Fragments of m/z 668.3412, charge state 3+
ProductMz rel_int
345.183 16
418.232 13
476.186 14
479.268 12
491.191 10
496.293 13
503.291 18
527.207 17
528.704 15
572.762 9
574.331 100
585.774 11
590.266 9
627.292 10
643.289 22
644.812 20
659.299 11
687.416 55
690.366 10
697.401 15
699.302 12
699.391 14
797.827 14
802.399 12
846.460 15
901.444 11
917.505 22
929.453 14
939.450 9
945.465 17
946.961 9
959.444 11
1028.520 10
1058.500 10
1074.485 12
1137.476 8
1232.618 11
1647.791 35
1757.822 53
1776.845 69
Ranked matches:
1. LLEN(deam)GDKWETEIATNLR | strong, 90%
Chemical formula: C87H139N23O31
Calculated mass: 2002.0007 Da
Intensity explained: 49%
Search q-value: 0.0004
From protein: NADH:ubiquinone oxidoreductase subunit 8 (CHLRE_12g496750v5, Q6V9B1)
Position in protein: 209-225
Species: Chlamydomonas reinhardtii
Order not fixed by the main ion series: N4-D6, W8-E9, T10-E11, T14-R17
Fragment ions: 574.331: y5, 1776.845: y15, 687.416: y6, 1647.791: y14, 917.505: y8, 643.289: b6, 503.291: y4, 945.465: y16++, 585.774: b10-NH3++, 1232.618: y10, 1028.520: y9-H2O, 939.450: b8-H2O

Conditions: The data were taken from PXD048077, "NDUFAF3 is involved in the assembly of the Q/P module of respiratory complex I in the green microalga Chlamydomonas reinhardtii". Biological source: Chlamydomonas reinhardtii. Proteins were subjected to digestion with trypsin. For these measurements the instrument was Q Exactive.